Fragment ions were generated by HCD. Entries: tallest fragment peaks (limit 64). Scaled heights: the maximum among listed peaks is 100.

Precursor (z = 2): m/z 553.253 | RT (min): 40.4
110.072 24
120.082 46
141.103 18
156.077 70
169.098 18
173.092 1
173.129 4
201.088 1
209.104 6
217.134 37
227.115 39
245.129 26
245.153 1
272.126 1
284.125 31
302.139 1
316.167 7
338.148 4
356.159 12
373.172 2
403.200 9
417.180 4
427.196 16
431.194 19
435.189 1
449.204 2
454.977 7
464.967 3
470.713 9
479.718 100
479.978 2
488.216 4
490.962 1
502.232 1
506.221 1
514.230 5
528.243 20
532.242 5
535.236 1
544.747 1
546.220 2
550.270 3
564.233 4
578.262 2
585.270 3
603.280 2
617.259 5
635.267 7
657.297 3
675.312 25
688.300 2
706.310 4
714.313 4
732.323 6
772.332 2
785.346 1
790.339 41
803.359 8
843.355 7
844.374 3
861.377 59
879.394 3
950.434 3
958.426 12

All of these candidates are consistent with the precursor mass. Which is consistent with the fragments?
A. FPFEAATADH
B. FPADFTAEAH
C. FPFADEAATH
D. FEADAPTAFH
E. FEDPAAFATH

Answer: B, FPADFTAEAH.

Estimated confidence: confident, 99%
Peak assignments: 156.077 y1 | 227.115 y2 | 356.159 y3 | 427.196 y4 | 528.243 y5 | 675.312 y6 | 790.339 y7 | 861.377 y8 | 958.426 y9 | 479.718 y9(2+) | 245.129 b2 | 316.167 b3 | 431.194 b4 | 578.262 b5 | 879.394 b8 | 950.434 b9 | 209.104 y2-18 | 338.148 y3-18 | 657.297 y6-18 | 772.332 y7-18 | 470.713 y9-18(2+) | 217.134 a2 | 403.200 a4 | 550.270 a5 | 141.103 internal PA-28 | 169.098 internal PA | 173.092 internal TA | 201.088 internal AE | 272.126 internal AEA | 284.125 internal PAD | 373.172 internal TAEA | 435.189 internal ADFT | 449.204 internal FTAE | 532.242 internal PADFT | 603.280 internal PADFTA | 110.072 imm(H) | 120.082 imm(F)